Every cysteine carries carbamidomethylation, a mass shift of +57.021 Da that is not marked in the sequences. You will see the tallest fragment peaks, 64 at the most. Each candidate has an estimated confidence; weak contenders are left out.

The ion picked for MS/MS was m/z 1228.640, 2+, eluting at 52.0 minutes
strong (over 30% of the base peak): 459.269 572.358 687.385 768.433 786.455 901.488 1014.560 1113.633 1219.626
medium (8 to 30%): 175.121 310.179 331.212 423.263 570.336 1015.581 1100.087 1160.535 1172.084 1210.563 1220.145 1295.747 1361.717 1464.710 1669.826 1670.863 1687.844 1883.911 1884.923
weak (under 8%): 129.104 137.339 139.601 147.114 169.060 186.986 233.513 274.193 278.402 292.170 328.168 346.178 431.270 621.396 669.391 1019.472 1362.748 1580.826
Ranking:
1. AVQAVQ[Deamidated]AMNRICVLDVDLQGVR, 40%
2. AVQ[Deamidated]AVQAMNRICVLDVDLQGVR, 30%
3. AVQAVQAMN[Deamidated]RICVLDVDLQGVR, 15%
The fragments leave the site open.
Protein match: Guanylate kinase (GUK1, Q16774); Taxon: Homo sapiens; Observed mass: 2455.265 Da
Peaks accounted for under the best match: 175.121 -> y(1), 274.193 -> y(2), 331.212 -> y(3), 459.269 -> y(4), 572.358 -> y(5), 687.385 -> y(6), 786.455 -> y(7), 901.488 -> y(8), 1014.560 -> y(9), 1113.633 -> y(10), 1670.863 -> b(15), 1884.923 -> b(17), 768.433 -> y(7)-18, 1219.626 -> precursor-18(2+), 1220.145 -> precursor-17(2+)

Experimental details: The sample comes from Homo sapiens. Ion dissociation was performed by HCD.